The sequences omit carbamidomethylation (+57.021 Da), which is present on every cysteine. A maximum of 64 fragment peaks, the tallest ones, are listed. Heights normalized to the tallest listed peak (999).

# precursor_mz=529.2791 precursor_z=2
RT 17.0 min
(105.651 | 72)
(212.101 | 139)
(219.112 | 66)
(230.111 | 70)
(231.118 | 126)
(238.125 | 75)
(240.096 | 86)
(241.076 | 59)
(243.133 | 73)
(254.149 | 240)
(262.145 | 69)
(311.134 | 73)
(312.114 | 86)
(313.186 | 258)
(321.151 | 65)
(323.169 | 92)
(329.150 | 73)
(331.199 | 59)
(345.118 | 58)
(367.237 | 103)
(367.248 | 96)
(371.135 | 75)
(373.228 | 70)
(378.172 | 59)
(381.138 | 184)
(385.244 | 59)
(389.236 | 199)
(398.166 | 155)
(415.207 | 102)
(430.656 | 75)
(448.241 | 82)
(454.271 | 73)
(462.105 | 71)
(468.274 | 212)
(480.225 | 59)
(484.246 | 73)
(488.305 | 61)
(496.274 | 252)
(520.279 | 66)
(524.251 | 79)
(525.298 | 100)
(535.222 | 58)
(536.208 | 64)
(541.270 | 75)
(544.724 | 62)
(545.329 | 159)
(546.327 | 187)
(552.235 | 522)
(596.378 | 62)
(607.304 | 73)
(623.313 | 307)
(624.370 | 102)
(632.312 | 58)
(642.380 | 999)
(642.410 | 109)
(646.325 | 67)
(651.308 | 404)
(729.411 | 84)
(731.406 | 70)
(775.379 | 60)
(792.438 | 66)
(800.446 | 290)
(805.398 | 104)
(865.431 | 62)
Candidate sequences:
1. QEASPGVLEK	99%
Elemental formula: C45H76N12O17 | Calculated mass: 1056.5451 Da | Error: -1.4 ppm | Intensity explained: 49% | Bond coverage: 6 of 9 | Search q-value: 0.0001 | Measured neutral mass: 1056.544 Da | Order not fixed by the main ion series: Q1-E2, L8-K10
Explained peaks:
642.380 → y6
552.235 → b6-H2O
651.308 → b7-H2O
800.446 → y8
496.274 → internal PGVLE
254.149 → internal PGV
389.236 → y3
545.329 → y5
398.166 → b4-H2O
624.370 → y6-H2O
240.096 → b2-H2O
312.114 → b3-NH3
729.411 → y7
243.133 → internal LE
311.134 → b3-H2O
329.150 → b3
230.111 → a2
520.279 → parent-H2O²⁺
488.305 → y4

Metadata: The peptides come from proteins digested with trypsin. These spectra were measured on timsTOF Pro.